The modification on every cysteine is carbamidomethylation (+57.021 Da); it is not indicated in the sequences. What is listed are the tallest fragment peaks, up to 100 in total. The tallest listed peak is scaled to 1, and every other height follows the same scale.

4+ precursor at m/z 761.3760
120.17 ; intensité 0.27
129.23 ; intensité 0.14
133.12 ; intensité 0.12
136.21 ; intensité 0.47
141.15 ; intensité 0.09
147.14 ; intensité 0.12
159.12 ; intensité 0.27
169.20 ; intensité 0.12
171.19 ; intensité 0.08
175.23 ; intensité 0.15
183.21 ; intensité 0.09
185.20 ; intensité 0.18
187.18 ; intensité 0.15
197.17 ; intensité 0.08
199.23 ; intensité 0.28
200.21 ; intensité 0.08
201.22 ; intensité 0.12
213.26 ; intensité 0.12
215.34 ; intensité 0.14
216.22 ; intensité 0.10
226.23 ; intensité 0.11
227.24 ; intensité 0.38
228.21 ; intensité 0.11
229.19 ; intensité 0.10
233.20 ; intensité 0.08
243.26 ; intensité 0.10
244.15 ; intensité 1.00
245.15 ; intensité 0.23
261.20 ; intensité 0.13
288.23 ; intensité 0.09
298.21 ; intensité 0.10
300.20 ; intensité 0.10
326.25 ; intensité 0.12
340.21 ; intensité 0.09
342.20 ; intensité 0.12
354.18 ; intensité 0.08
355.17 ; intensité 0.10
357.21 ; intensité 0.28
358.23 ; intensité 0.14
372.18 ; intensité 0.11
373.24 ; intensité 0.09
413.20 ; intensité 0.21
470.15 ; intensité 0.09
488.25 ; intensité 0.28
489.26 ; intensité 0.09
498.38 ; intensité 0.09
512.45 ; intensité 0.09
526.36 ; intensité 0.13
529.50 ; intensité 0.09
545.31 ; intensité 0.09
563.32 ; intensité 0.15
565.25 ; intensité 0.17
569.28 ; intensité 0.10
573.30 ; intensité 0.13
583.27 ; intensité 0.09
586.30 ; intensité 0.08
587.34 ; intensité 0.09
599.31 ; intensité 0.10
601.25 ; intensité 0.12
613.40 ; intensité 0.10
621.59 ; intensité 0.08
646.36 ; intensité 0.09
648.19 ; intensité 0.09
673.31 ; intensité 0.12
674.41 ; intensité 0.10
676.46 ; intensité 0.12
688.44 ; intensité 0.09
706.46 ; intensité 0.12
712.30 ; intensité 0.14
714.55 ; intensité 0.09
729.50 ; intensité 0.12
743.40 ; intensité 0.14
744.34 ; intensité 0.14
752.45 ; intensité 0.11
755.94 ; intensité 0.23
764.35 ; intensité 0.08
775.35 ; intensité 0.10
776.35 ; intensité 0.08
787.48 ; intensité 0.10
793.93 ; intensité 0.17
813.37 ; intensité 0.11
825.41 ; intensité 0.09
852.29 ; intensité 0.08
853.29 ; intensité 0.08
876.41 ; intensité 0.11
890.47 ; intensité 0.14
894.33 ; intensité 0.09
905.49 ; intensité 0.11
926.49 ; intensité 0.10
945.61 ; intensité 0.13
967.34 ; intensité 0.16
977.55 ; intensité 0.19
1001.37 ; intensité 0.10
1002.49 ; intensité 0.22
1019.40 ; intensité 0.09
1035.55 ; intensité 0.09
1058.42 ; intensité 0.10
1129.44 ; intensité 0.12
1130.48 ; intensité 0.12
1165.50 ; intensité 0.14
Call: IIVPGMSDIYPAEDLWLANNNM[Oxidation]GSHLR (confidence 0.99)
Modified residues: oxidation on M22; Elemental formula: C134H208N36O41S2; Theoretical neutral mass: 3041.4739 Da; Observed mass: 3041.475 Da; Order taken from the database: P4-I9, Y10-L17, N19-M22, S24-H25
Fragment assignments: immonium Y at 136.21, immonium W at 159.12, y1 at 175.23, a2 at 199.23, b2 at 227.24, y2 at 288.23, a3 at 298.21, b3 at 326.25, y4 at 512.45, y5 at 569.28, b8 or y7-NH3 at 813.37, b9 at 926.49, y9 at 1058.42, y10 at 1129.44

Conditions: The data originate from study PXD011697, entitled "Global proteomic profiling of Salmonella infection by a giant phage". This one is from Salmonella phage SPN3US. Recorded for this sample: material: cells; medium: M9CA medium with glucose. Proteins were subjected to digestion with trypsin. Source instrument: Orbitrap Fusion Lumos. Expect fragment mass errors of up to 0.5 m/z.